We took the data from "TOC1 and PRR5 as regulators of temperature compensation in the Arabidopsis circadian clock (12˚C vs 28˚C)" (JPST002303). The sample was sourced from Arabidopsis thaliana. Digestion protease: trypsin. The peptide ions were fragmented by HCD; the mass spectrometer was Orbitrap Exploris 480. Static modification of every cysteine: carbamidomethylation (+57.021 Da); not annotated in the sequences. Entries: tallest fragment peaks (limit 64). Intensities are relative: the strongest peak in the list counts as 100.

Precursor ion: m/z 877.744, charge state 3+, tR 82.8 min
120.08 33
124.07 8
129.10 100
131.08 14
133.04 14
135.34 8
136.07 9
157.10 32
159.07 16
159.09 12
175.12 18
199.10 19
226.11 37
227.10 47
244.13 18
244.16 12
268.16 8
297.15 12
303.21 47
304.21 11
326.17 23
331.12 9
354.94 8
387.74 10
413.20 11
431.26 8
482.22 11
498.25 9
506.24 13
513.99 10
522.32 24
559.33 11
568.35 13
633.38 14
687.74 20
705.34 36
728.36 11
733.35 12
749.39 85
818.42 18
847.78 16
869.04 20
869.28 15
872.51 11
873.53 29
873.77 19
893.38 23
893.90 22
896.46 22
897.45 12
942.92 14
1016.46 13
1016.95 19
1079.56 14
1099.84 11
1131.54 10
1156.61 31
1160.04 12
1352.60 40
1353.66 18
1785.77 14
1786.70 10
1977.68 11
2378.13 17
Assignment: GVSAGDLFVCCLGSENFLSEADKR (90%)
Modifications: only the fixed ones
Formula: C111H175N31O39S2
Calculated monoisotopic mass: 2630.2105 Da
Matched intensity: 36%
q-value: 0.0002
Residues the ladder does not order: G1-V2, A4-L7, L12-F17, S19-D22
Fragment matches:
175.12	y1
303.21	y2
705.34	y6
818.42	y7
733.35	y13^2
1785.77	y15
893.38	y15^2
942.92	y16^2
1016.46	y17^2
157.10	b2
244.13	b3
226.11	b3-18
297.15	b4-18
129.10	a2
331.12	int(SEN)
120.08	immonium F
133.04	immonium C(cam)